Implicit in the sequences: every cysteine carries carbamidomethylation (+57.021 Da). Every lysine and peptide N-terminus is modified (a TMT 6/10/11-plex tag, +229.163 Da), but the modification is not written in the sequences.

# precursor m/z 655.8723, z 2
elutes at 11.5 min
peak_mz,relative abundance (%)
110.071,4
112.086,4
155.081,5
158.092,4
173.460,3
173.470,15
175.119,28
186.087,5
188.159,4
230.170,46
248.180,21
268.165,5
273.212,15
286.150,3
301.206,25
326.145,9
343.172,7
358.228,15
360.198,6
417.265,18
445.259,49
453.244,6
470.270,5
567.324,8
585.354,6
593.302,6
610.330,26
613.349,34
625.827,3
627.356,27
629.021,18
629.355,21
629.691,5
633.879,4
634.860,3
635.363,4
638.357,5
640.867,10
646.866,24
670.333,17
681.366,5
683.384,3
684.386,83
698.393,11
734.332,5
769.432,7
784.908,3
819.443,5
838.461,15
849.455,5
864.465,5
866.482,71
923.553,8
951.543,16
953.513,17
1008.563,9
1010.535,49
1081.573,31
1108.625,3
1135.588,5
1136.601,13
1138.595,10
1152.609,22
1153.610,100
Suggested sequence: AGSPAAPGLGQR - 0.99
Molecular formula: C53[13C]4H96N17[15N]O17; Calculated mass: 1309.7305 Da; Mass error: -0.4 ppm; Intensity explained: 64%; Cleavages seen: 10 of 11; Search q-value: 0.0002; From protein: Protein phosphatase PP2A regulatory subunit B (CTHT_0010180, G0S0I9); Protein positions: 424-435; Protein's organism: Chaetomium thermophilum; Precursor neutral mass: 1309.730 Da
Assignments:
112.086: immonium R-NH3
155.081: internal PG
158.092: y1-NH3
175.119: y1
186.087: internal GQ
230.170: cleaved tag
268.165: internal PGL
273.212: a1
286.150: y2-NH3
301.206: b1
343.172: y3-NH3
358.228: b2
360.198: y3
417.265: a3
445.259: b3
453.244: internal PGLGQ
585.354: a5
610.330: y6-NH3
613.349: b5
627.356: y6
646.866: parent-H2O++
681.366: y7-NH3
684.386: b6
698.393: y7
769.432: y8
838.461: b8
849.455: y9-NH3
866.482: y9
923.553: a9
951.543: b9
953.513: y10
1008.563: b10
1010.535: y11

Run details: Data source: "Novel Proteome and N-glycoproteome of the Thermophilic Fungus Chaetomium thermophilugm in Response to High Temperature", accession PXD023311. The sample derives from Thermochaetoides thermophila. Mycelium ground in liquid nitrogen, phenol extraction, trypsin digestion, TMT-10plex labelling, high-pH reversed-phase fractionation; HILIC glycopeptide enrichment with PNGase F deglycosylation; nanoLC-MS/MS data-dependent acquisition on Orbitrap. Sample details: strain: CGMCC 3.17990; material: mycelium; medium: CCM medium; time: 3 days growth; temperature: 30, 50 and 55 °C mixed in one TMT set; fraction: 14. Enzymatic digestion was performed using trypsin. Instrument used: Q Exactive Plus. Fragmentation used: HCD.